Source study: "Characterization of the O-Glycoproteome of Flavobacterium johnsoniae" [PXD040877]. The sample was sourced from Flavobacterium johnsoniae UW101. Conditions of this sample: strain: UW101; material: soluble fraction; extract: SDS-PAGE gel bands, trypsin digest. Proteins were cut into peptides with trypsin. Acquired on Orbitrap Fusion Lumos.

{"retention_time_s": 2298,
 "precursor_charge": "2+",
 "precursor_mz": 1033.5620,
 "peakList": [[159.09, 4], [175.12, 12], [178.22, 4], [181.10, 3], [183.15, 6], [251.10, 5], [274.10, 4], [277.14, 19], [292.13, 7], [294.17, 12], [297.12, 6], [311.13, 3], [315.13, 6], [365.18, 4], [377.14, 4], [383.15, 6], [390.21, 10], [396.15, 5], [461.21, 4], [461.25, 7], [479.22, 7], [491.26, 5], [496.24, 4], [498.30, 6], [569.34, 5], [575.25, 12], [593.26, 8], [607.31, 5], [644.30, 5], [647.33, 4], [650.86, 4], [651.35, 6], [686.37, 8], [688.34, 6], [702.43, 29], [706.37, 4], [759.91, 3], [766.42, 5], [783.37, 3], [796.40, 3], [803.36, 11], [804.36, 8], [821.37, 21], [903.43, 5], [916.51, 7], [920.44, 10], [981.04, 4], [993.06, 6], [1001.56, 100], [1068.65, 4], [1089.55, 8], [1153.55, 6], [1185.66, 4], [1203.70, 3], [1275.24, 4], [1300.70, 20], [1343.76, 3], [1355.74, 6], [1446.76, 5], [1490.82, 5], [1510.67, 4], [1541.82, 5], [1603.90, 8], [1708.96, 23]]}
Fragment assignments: 175.12 y1, 766.42 y6, 294.17 b2, 1001.56 b10, 1185.66 b12, 1300.70 b13, 650.86 b13^2, 686.37 b14^2, 759.91 b15^2, 702.43 y6-CH4SO, 1708.96 y17-CH4SO, 277.14 b2-NH3
Candidate: HRPVGLGVQGLADAFIM[Oxidation]LR 0.90
Elemental formula: C92H152N28O24S; Calculated monoisotopic mass: 2065.1255 Da; Error: -7.8 ppm; Matched intensity: 44%; Bond coverage: 7 of 18; Source protein: Ribonucleoside-diphosphate reductase (Fjoh_0521, A5FMM0); Protein's organism: Flavobacterium johnsoniae; Neutral mass: 2065.109 Da
Likely co-fragmented peptide: EANPLWGETSTLVVAHTLK (2+, m/z 1033.54): 315.13 b3, 498.30 y4, 569.34 y5, 1355.74 y13, 1541.82 y14